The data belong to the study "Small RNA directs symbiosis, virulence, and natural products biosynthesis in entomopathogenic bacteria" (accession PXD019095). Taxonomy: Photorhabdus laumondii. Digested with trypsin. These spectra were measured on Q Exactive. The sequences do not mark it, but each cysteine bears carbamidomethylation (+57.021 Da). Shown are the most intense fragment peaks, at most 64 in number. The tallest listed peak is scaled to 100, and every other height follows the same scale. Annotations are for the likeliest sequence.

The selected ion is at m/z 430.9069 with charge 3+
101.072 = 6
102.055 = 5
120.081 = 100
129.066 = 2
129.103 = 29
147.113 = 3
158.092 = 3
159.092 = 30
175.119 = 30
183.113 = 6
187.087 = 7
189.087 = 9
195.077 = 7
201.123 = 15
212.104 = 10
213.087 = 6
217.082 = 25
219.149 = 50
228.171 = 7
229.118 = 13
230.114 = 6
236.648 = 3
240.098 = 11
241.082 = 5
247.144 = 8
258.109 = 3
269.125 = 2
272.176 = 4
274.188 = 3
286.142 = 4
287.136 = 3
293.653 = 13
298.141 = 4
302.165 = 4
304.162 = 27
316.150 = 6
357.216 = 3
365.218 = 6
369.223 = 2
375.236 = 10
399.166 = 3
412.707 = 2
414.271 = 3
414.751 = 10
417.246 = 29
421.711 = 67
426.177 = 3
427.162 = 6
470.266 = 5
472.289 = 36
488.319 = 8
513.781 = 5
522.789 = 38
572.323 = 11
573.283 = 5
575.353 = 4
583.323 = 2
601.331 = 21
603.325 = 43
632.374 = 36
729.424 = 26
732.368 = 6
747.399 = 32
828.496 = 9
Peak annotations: 120.081 is immonium F; 219.149 is a2; 522.789 is y9++; 472.289 is y4; 175.119 is y1; 729.424 is y6; 217.082 is internal SE; 601.331 is y5; 201.123 is internal TV; 229.118 is internal EV; 572.323 is y10++; 375.236 is y3; 414.751 is y7++; 828.496 is y7; 189.087 is internal SE-CO; 247.144 is b2; 228.171 is internal VK; 365.218 is y6++; 183.113 is internal TV-H2O; 316.150 is internal VSE; 102.055 is immonium E; 513.781 is y9-H2O++; 470.266 is y8-H2O++; 298.141 is internal VSE-H2O; 357.216 is internal EVK; 158.092 is y1-NH3; 236.648 is y4++; 274.188 is y2; 583.323 is y5-H2O
ID: FVSEVKEPTVR
Estimated confidence: firm, 99%
Share of listed intensity explained: 52% | Protein: Na(+)-translocating NADH-quinone reductase subunit F (nqrF, A0A6L9JTP9) | Location: 200-210 | Species: Photorhabdus laumondii | Observed mass: 1289.699 Da